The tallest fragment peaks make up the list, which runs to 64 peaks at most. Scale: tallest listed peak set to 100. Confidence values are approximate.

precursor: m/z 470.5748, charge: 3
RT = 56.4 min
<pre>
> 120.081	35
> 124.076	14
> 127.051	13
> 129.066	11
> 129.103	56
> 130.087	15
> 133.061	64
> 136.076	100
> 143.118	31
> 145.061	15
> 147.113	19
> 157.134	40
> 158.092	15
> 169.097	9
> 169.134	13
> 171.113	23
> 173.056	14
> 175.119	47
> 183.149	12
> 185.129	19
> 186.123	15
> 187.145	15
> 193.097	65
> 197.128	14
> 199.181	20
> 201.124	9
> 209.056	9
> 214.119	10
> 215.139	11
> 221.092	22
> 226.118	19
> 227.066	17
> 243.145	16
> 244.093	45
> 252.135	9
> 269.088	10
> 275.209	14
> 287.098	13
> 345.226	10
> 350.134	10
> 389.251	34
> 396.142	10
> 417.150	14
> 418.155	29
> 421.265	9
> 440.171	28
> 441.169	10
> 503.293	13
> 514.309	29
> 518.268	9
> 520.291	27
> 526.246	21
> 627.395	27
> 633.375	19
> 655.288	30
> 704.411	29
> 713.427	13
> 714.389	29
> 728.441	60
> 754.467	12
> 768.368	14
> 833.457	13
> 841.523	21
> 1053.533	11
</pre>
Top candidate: DQIGYEALMNKK (0.99)
Chemical formula: C61H100N16O20S | Calculated monoisotopic mass: 1408.7021 Da | Precursor mass error: +0.4 ppm | Share of listed intensity explained: 30% | Bonds covered: 9 of 11 | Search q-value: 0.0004 | Precursor neutral mass: 1408.703 Da
Assigned peaks:
129.103,y1-H2O
130.087,y1-NH3
136.076,immonium Y
147.113,y1
227.066,b2-NH3
244.093,b2
252.135,y4-NH3^2
275.209,y2
350.134,internal GYE
389.251,y3
518.268,y9-H2O^2
520.291,y4
633.375,y5
704.411,y6
833.457,y7
1053.533,y9

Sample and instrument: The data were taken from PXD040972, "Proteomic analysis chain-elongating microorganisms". Digest: trypsin. Instrument used: Q Exactive. Fragmentation used: HCD.